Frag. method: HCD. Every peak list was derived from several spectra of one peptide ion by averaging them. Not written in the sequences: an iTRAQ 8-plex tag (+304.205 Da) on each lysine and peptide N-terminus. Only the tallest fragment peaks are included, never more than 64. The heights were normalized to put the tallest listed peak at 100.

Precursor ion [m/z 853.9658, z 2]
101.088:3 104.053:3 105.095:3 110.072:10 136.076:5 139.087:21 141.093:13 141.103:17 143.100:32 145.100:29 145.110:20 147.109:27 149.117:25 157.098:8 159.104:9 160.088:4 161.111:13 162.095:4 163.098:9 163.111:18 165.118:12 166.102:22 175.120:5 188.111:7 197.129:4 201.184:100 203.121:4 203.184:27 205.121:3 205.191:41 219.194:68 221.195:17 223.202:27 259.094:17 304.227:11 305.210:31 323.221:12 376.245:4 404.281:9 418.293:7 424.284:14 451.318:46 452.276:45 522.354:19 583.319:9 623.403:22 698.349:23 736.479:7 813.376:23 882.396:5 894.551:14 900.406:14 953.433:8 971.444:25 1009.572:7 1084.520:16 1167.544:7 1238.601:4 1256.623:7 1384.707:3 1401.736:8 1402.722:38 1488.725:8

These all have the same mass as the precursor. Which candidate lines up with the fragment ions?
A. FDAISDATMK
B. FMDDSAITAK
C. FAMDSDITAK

B: FMDDSAITAK. b and y ion matches: 3 for A, 14 for B and 8 for C.

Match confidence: 99%
Peak assignments:
  104.053 immonium M
  305.210 tag ion
  424.284 a1
  451.318 y1
  452.276 b1
  522.354 y2
  583.319 b2
  623.403 y3
  698.349 b3
  736.479 y4
  813.376 b4
  882.396 b5-H2O
  894.551 y6
  900.406 b5
  953.433 b6-H2O
  971.444 b6
  1009.572 y7
  1084.520 b7
  1167.544 b8-H2O
  1238.601 b9-H2O
  1256.623 b9